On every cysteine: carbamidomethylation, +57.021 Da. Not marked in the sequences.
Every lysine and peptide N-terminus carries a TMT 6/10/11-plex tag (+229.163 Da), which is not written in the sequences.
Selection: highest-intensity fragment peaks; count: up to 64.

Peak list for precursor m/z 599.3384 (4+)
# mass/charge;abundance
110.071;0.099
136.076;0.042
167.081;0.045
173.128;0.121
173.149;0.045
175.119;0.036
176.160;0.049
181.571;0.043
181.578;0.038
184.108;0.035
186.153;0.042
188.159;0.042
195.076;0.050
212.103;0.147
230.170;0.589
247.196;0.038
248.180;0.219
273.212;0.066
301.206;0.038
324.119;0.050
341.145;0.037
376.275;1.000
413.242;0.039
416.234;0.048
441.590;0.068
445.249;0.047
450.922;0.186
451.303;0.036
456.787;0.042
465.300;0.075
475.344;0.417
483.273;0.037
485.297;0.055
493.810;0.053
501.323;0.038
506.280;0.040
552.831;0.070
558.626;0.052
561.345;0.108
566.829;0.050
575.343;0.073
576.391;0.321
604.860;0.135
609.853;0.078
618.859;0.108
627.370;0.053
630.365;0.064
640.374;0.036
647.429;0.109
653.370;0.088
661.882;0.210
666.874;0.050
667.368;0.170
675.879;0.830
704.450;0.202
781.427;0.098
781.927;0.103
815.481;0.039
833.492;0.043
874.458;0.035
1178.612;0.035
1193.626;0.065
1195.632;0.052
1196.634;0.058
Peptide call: RKGEGYSNPNEGATVK [very strong]
Elemental formula: C95[13C]12H175N26[15N]3O32; Theoretical neutral mass: 2393.3272 Da; Share of listed intensity explained: 68%; Cleavages seen: 12 of 15; Precursor neutral mass: 2393.324 Da; Order not fixed by the main ion series: R1-E4
Interpreted peaks: [(136.076, "imm. Y"), (184.108, "int NP-CO"), (212.103, "int NP"), (230.170, "whole tag"), (341.145, "int PNE"), (376.275, "y1"), (450.922, "b8 3+"), (456.787, "b4-NH3 2+"), (465.300, "b4 2+"), (475.344, "y2"), (483.273, "b9 3+"), (485.297, "b5-NH3 2+"), (493.810, "b5 2+"), (566.829, "b6-NH3 2+"), (575.343, "b6 2+"), (576.391, "y3"), (609.853, "b7-H2O 2+"), (618.859, "b7 2+"), (647.429, "y4"), (666.874, "b8-H2O 2+"), (667.368, "b8-NH3 2+"), (675.879, "b8 2+"), (704.450, "y5"), (781.427, "b10 2+"), (781.927, "b10 2+ isotope"), (815.481, "y6-H2O"), (833.492, "y6"), (874.458, "b12 2+")]

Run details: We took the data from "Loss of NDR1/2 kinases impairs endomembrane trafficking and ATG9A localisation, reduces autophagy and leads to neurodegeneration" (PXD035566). Organism of origin: Mus musculus. Conditions of this sample: strain: C57BL/6J background; material: hippocampus; time: postnatal day 20; extract: total proteome (phospho-enrichment flow-through), high-pH reversed-phase fraction; tmt mix: 5 control and 5 Ndr1/2 double knockout hippocampi; fraction: high-pH fraction 4. For digestion, trypsin was used. Data were collected with HCD fragmentation on Orbitrap Eclipse.